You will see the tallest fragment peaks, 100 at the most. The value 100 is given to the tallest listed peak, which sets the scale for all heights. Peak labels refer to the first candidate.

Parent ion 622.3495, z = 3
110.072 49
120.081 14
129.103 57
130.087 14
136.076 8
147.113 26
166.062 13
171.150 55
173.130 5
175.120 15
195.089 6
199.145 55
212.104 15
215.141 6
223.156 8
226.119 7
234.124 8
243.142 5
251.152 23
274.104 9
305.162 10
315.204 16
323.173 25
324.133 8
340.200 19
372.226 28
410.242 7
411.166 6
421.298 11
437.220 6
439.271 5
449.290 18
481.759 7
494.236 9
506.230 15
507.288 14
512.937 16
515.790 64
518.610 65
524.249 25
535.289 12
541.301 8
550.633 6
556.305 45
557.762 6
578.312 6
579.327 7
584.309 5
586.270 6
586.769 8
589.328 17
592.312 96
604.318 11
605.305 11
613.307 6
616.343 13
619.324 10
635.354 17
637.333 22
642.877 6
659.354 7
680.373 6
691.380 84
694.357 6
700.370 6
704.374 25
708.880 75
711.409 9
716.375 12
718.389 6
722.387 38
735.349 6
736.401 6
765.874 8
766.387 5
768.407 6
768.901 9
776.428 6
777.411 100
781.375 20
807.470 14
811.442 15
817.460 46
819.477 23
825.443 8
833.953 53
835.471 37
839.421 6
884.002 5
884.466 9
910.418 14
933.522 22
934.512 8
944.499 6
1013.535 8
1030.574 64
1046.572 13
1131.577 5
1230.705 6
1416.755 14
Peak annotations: 147.113 y1 +K; 315.204 y3 +PA; 372.226 y4 +G; 535.289 y5 +Y; 592.312 y6 +G; 691.380 y7 +V; 819.477 y8 +K; 410.242 y8^2; 933.522 y9 +N; 1030.574 y10 +P; 515.790 y10^2; 680.373 y13^2 +ESL; 1416.755 y14 +G; 708.880 y14^2; 777.411 y15^2 +H; 518.610 y15^3; 833.953 y16^2 +I; 556.305 y16^3; 589.328 y17^3 +V; 199.145 b2 +VV; 449.290 b4 +IH; 635.354 b6 +GE; 722.387 b7 +S; 835.471 b8 +L; 1046.572 b10 +PN; 129.103 y1-H2O; 130.087 y1-NH3; 700.370 y14-NH3^2; 768.407 y15-H2O^2; 768.901 y15-NH3^2; 825.443 y16-NH3^2; 704.374 b7-H2O; 817.460 b8-H2O; 579.327 b11-NH3^2; 171.150 a2; 421.298 a4; 616.343 parent-H2O^3; 195.089 int HG; 212.104 int PN; 223.156 int IH-CO; 226.119 int GPA; 251.152 int IH; 274.104 int GES; 324.133 int HGE; 340.200 int PNK; 411.166 int HGES; 437.220 int IHGE; 439.271 int PNKV; 659.354 int PNKVGY; 110.072 immonium H; 136.076 immonium Y
Match: VVIHGESLPNKVGYGPAK, 0.99
Modifications: none
Error: +3.2 ppm
Bond coverage: 16 of 17
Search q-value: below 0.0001
Species: Methanococcus maripaludis
Observed mass: 1864.027 Da
Stretches of unproven order: P16-A17

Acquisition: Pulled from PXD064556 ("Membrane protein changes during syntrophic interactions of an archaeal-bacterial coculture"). Species in the dataset: Nitratidesulfovibrio vulgaris str. Hildenborough and Methanococcus maripaludis S2. Experimental condition: material: whole cells; medium: CCMA medium, anaerobic, 37 °C; time: stationary phase. Digestion enzyme: trypsin. The peptide ions were fragmented by HCD; the mass spectrometer was Orbitrap Exploris 480.